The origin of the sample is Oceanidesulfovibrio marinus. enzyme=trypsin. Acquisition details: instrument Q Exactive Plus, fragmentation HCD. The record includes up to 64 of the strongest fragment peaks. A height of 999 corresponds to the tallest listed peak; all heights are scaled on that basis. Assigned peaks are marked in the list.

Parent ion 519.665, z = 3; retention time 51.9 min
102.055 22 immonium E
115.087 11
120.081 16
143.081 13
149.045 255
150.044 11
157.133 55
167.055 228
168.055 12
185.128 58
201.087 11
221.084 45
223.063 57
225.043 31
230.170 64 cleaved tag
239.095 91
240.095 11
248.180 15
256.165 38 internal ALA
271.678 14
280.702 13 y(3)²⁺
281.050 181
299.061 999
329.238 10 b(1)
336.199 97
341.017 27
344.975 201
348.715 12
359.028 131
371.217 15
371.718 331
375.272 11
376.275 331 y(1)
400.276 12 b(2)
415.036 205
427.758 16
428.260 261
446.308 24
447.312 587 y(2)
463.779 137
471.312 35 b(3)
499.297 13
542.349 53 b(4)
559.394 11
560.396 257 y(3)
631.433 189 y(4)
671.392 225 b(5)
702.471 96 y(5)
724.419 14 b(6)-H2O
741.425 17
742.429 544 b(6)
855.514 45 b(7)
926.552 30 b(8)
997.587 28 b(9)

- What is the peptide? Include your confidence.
  #1 [+229.1629]-VAAAEALAALAK[+229.1629]	high

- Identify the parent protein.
  Malate dehydrogenase (DQK91_21620, A0A6P1ZBZ7), residues 342 to 353.

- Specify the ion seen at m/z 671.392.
  Ion: b(5). m/z: 671.392. Corresponds to the first 5 residues (VAAAE), charge 1+.